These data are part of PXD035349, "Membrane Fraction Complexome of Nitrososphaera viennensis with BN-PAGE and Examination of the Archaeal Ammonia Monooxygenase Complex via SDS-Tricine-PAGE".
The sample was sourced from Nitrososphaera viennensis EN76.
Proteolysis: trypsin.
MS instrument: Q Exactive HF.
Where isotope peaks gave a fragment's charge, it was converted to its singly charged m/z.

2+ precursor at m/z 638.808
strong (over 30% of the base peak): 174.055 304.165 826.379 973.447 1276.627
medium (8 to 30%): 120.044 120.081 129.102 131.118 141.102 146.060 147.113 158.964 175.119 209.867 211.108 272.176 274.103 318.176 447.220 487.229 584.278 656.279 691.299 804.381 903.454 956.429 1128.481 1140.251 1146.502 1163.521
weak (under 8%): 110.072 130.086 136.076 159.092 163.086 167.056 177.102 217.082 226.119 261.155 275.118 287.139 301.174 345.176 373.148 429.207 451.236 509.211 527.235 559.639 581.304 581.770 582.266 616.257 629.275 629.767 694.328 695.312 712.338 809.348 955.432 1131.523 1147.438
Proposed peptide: IW(+3.99)FNQHEGNK, 90%
Formula: C57H81N17O17
Explained intensity: 51%
Bonds covered: 9 of 9
Protein: Putative streptogramin lyase (NVIE_003330, A0A060HCR5)
Position in protein: 362-371
Neutral mass: 1275.601 Da
Stretches of unproven order: none
Peak identities: 110.072 (immonium H), 120.081 (immonium F), 129.102 (y1-H2O), 130.086 (y1-NH3), 147.113 (y1), 159.092 (immonium W), 261.155 (y2), 304.165 (b2), 318.176 (y3), 429.207 (y4-H2O), 447.220 (y4), 451.236 (b3), 487.229 (y8++), 509.211 (int. NQHE), 527.235 (int. FNQH), 582.266 (y9++), 584.278 (y5), 694.328 (y6-H2O), 695.312 (y6-NH3), 712.338 (y6), 809.348 (y7-NH3), 826.379 (y7), 955.432 (y8-H2O), 956.429 (y8-NH3), 973.447 (y8), 1146.502 (y9-NH3), 1163.521 (y9)